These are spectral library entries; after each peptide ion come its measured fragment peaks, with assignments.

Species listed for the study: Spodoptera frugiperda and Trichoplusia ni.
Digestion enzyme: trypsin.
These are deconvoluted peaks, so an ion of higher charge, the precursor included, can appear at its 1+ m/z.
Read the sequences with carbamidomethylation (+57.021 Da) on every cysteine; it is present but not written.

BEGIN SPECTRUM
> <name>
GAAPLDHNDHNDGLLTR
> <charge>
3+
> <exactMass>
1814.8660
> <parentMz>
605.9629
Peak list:
pk 110.072 74 [Imm-H]
pk 120.081 13
pk 127.087 14
pk 129.066 78 [b2+]
pk 129.102 31
pk 130.086 14
pk 136.076 36
pk 147.113 21
pk 155.082 43
pk 166.114 25
pk 175.119 54 [y1+]
pk 183.149 42
pk 200.103 18 [b3+]
pk 253.093 22 [int DH]
pk 326.171 21 [int PLD]
pk 367.136 15 [int DHN]
pk 389.250 17 [y3+]
pk 442.193 26
pk 510.268 14
pk 559.357 69 [y5+]
pk 637.800 13 [y11-NH3++]
pk 674.383 27 [y6+]
pk 681.266 19
pk 692.300 16 [int PLDHND]
pk 788.427 38 [y7+]
pk 801.364 15
pk 925.486 47 [y8+]
pk 943.406 12
pk 1040.519 16 [y9+]
pk 1098.439 22
pk 1137.533 12 [y10-NH3+]
pk 1154.555 40 [y10+]
pk 1211.590 26
pk 1291.614 70 [y11+]
pk 1389.620 22 [y12-NH3+]
pk 1406.640 55 [y12+]
pk 1519.727 41 [y13+]
pk 1598.758 21 [y14-H2O+]
pk 1616.779 100 [y14+]
pk 1752.775 42
END SPECTRUM
Estimated confidence: high

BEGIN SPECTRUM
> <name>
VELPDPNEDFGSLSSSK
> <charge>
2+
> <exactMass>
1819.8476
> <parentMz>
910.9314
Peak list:
pk 129.102 7 [y1-H2O+]
pk 130.086 4 [y1-NH3+]
pk 147.113 7 [y1+]
pk 167.082 4
pk 183.149 5 [int LP-CO]
pk 185.092 14 [int PD-CO]
pk 201.123 34 [a2+]
pk 211.144 5 [int LP]
pk 212.103 14 [int PN]
pk 213.087 28 [int PD]
pk 215.139 4 [int EL-CO]
pk 216.098 19
pk 229.118 100 [b2+]
pk 234.145 7 [y2+]
pk 243.134 4 [int EL]
pk 287.143 4
pk 321.176 9 [y3+]
pk 326.171 12 [int LPD]
pk 329.182 7
pk 341.145 9 [int PNE]
pk 342.202 8 [b3+]
pk 408.209 15 [y4+]
pk 439.146 4
pk 456.172 11 [int DPNE]
pk 521.294 5 [y5+]
pk 608.328 5 [y6+]
pk 665.347 16 [y7+]
pk 808.331 6
pk 812.415 19 [y8+]
pk 927.440 12 [y9+]
pk 947.440 4
pk 1056.483 10 [y10+]
pk 1170.527 9 [y11+]
pk 1218.585 10
pk 1249.562 5 [y12-H2O+]
pk 1250.558 6 [y12-NH3+]
pk 1267.580 83 [y12+]
pk 1382.606 8 [y13+]
pk 1479.660 22 [y14+]
pk 1592.745 8 [y15+]
END SPECTRUM
Estimated confidence: high

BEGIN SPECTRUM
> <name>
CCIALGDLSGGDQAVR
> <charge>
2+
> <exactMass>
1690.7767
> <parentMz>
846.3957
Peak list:
pk 110.072 8
pk 133.043 22 [a1+]
pk 139.050 17
pk 169.134 6
pk 175.119 27 [y1+]
pk 178.065 54
pk 183.149 6
pk 197.129 6
pk 204.134 6
pk 211.144 7
pk 213.033 5
pk 216.098 12 [int DQ-CO]
pk 226.082 7
pk 230.059 19
pk 244.093 17 [int DQ]
pk 246.127 7 [int CI-CO]
pk 274.123 10 [int CI]
pk 282.145 6
pk 293.073 12 [a2+]
pk 304.041 8
pk 321.068 100 [b2+]
pk 343.142 45
pk 345.160 18 [int CIA]
pk 406.157 14 [a3+]
pk 414.180 10
pk 434.152 68 [b3+]
pk 473.283 45 [y4+]
pk 505.188 32 [b4+]
pk 702.353 17 [y7+]
pk 734.349 7
pk 789.385 30 [y8+]
pk 866.474 6
pk 902.469 50 [y9+]
pk 930.471 6
pk 1017.496 17 [y10+]
pk 1056.500 6 [y11-H2O+]
pk 1074.517 96 [y11+]
pk 1187.602 47 [y12+]
pk 1258.639 53 [y13+]
pk 1371.724 17 [y14+]
END SPECTRUM
Estimated confidence: high

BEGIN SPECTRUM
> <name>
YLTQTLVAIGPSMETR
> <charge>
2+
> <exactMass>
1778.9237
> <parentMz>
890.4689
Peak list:
pk 110.072 8
pk 120.081 11
pk 129.102 10
pk 136.076 34 [Imm-Y]
pk 147.113 7
pk 175.119 29 [y1+]
pk 183.055 13
pk 185.165 11 [int LV-CO]
pk 197.128 5 [int LT-H2O]
pk 212.103 11 [int TQ-H2O]
pk 213.160 7 [int LV]
pk 215.139 13 [int LT]
pk 230.114 22 [int TQ]
pk 234.145 5
pk 249.160 33 [a2+]
pk 276.166 21 [y2+]
pk 277.154 26 [b2+]
pk 313.151 19 [int TQT-H2O]
pk 314.207 6 [int TLV]
pk 325.187 7 [int LTQ-H2O]
pk 331.162 11 [int TQT]
pk 343.199 5 [int LTQ]
pk 357.167 20
pk 360.192 14 [b3-H2O+]
pk 378.202 11 [b3+]
pk 426.238 12
pk 589.296 7 [b5-H2O+]
pk 603.317 9
pk 720.334 33 [y6+]
pk 760.327 13 [y7-NH3+]
pk 777.354 100 [y7+]
pk 821.417 7
pk 864.390 6
pk 961.475 94 [y9+]
pk 1050.490 7
pk 1060.545 82 [y10+]
pk 1173.631 35 [y11+]
pk 1274.675 32 [y12+]
pk 1503.785 10 [y14+]
pk 1588.899 6
END SPECTRUM
Estimated confidence: high